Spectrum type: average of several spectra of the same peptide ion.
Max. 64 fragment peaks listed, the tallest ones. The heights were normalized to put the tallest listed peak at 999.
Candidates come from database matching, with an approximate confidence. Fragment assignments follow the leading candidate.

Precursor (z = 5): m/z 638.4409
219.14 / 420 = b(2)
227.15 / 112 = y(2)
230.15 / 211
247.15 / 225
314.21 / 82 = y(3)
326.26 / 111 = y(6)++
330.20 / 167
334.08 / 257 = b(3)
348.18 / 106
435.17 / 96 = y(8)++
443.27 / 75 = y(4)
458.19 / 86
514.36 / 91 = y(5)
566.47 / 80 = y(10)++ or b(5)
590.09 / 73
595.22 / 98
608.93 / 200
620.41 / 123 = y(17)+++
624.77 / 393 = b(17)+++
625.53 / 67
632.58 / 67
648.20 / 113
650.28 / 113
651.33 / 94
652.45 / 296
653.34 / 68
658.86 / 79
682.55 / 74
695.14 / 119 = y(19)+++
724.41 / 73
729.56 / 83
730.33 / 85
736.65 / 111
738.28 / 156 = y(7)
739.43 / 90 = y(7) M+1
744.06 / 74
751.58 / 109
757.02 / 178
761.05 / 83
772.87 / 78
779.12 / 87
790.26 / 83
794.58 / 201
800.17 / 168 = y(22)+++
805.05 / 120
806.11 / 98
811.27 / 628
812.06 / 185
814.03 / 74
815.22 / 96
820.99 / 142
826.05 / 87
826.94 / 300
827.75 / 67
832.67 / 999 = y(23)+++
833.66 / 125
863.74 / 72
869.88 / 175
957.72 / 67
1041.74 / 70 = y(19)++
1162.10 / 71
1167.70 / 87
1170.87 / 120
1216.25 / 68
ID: SMDMTQPEGEHSAHEGM[+15.9949]EGM[+15.9949]DMSHAESAH
Chance of being right: 65%
Competing matches: SMDMTQPEGEHSAHEGM[+15.9949]EGMDM[+15.9949]SHAESAH, 10%; SMDMTQPEGEHSAHEGMEGM[+15.9949]DM[+15.9949]SHAESAH, 10%
Protein: Cytochrome bo(3) ubiquinol oxidase subunit 2 (cyoA, P0ABJ1) | Location: 287-315

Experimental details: This sample is of Escherichia coli origin. How were the ions fragmented? By HCD. Low-resolution MS/MS; allow 0.5 m/z on fragment masses.